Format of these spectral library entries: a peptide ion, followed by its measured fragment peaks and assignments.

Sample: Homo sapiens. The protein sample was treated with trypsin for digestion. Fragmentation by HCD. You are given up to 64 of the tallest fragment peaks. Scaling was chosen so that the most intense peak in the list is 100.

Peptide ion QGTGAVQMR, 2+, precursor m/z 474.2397
129.102	47	?
136.076	12	?
140.082	18	?
141.066	3	internal GT-H2O
147.113	5	?
158.093	14	a2
159.077	7	internal GT
168.077	46	b2-H2O
169.061	11	b2-NH3
171.113	3	internal AV
175.119	53	y1
186.088	10	b2
201.124	4	?
213.993	3	?
215.103	5	?
216.135	6	?
224.103	6	?
225.099	5	?
228.134	7	internal VQ
241.082	5	?
246.158	9	?
252.099	13	?
259.092	4	?
269.124	11	b3-H2O
270.108	21	b3-NH3
281.125	29	?
283.103	4	?
289.133	13	y2-NH3
299.137	7	?
306.161	38	y2
309.120	48	?
327.131	75	b4-NH3
327.167	9	?
352.986	5	?
370.172	12	?
370.999	3	?
380.157	20	?
397.184	14	b5-H2O
398.168	22	b5-NH3
400.166	4	?
416.208	16	y3-H2O
417.191	15	y3-NH3
434.218	74	y3
436.212	3	?
456.227	30	?
456.285	4	?
464.957	6	?
465.236	43	precursor-H2O²⁺
496.248	5	b6-H2O
516.262	7	y4-NH3
533.286	100	y4
566.767	25	?
572.285	4	?
575.936	3	?
588.307	18	?
604.325	49	y5
624.312	4	b7-H2O
646.545	3	?
661.345	75	y6
761.357	3	?
762.393	59	y7
819.426	20	?
820.417	5	?
889.220	3	?
Match confidence: high